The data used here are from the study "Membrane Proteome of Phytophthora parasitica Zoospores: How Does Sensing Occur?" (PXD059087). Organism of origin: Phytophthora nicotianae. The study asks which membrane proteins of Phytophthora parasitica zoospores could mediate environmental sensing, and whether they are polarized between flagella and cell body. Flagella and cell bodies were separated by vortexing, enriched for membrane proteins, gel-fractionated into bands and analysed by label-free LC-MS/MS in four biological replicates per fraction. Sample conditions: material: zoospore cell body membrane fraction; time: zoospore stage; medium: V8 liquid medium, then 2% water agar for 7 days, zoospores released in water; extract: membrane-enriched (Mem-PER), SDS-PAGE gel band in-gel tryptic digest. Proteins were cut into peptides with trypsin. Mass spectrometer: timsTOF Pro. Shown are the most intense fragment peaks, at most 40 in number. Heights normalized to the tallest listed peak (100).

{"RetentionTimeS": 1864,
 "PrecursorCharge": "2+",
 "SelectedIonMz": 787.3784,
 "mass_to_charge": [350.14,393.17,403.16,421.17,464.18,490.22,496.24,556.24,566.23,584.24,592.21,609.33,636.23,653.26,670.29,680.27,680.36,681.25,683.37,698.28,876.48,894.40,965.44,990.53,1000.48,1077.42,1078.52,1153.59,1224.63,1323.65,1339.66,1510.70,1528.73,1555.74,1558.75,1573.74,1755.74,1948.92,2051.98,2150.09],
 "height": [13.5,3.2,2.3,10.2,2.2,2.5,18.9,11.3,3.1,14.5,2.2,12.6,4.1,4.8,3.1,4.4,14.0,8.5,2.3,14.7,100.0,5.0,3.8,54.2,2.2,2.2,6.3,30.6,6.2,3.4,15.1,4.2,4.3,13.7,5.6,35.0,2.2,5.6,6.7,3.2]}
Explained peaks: 496.24 [y4], 609.33 [y5 +L], 680.36 [y6 +A], 876.48 [y8 +PV], 990.53 [y9 +N], 1153.59 [y10 +Y], 1224.63 [y11 +A], 1339.66 [y12 +D], 350.14 [b3 +SFD], 421.17 [b4 +A], 584.24 [b5 +Y], 698.28 [b6 +N], 894.40 [b8 +PV], 965.44 [b9 +A], 1078.52 [b10 +L], 403.16 [b4-H2O], 566.23 [b5-H2O], 680.27 [b6-H2O], 681.25 [b6-NH3], 556.24 [a5]
Suggested sequence: SFDAYNPVALGEYK
Confidence in the match: firm
Molecular formula: C73H104N16O23; Mass error: -2.4 ppm; Explained intensity: 76%; Measured neutral mass: 1572.742 Da; Order not shown by the fragments: S1-F2, P7-V8, G11-K14